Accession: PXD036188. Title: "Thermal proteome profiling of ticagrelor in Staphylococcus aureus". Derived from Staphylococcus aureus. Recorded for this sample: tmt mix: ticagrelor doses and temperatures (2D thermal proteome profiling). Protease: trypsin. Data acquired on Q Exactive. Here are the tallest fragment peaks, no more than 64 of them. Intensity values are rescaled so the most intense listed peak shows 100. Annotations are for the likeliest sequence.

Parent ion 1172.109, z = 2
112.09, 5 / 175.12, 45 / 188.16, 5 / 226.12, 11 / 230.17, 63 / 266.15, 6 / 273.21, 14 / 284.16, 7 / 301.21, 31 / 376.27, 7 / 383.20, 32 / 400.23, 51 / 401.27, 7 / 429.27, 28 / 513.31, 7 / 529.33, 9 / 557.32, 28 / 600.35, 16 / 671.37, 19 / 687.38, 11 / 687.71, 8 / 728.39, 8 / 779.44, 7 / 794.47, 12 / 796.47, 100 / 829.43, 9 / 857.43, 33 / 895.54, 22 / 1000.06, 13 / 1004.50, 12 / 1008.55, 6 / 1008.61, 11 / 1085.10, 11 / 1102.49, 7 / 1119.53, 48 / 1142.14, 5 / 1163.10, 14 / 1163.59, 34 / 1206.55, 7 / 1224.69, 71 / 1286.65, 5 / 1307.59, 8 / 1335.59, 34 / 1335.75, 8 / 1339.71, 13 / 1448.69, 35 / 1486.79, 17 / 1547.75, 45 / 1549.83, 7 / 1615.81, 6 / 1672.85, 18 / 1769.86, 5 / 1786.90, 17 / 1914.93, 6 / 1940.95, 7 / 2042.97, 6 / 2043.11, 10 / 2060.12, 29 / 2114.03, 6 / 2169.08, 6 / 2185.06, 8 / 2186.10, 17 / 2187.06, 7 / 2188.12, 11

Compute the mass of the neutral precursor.
2342.203 Da = 2 × (m/z − 1.00728).

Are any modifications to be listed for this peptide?
Yes. What should be reported: a TMT 6/10/11-plex tag on the N-terminus.

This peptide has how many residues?
19 residues long.

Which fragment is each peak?
mz,ion
112.09,imm. R-NH3
175.12,y(1)
226.12,int. PQ
230.17,intact tag
266.15,int. PVS-H2O
273.21,a(1)
284.16,int. PVS
301.21,b(1)
383.20,y(3)-NH3
400.23,y(3)
401.27,a(2)
429.27,b(2)
513.31,y(4)
529.33,a(3)
557.32,b(3)
600.35,y(5)
671.37,b(4)
728.39,b(5)
779.44,y(7)-NH3
796.47,y(7)
829.43,a(6)
857.43,b(6)
895.54,y(8)
1004.50,b(7)
1008.61,y(9)
1102.49,b(8)-NH3
1119.53,b(8)
1163.10,precursor-H2O 2+
1163.59,precursor-NH3 2+
1206.55,b(9)
1224.69,y(11)
1335.59,b(10)
1339.71,y(12)
1448.69,b(11)
1486.79,y(13)
1547.75,b(12)
1672.85,y(15)
1769.86,y(16)-NH3
1786.90,y(16)

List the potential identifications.
[+229.1629]-AQQNGEFDSEIVPVSIPQR (near certain, 99%)

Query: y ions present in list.
y1, y3, y4, y5, y7, y8, y9, y11, y12, y13, y15 and y16.

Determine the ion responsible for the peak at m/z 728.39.
Ion: b(5). m/z: 728.39. Corresponds to the first 5 residues (AQQNG), charge 1+.

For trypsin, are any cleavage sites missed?
Zero missed sites.

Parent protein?
Probable acetyl-CoA acyltransferase (SAV0354, Q99WM3), residues 189 to 207.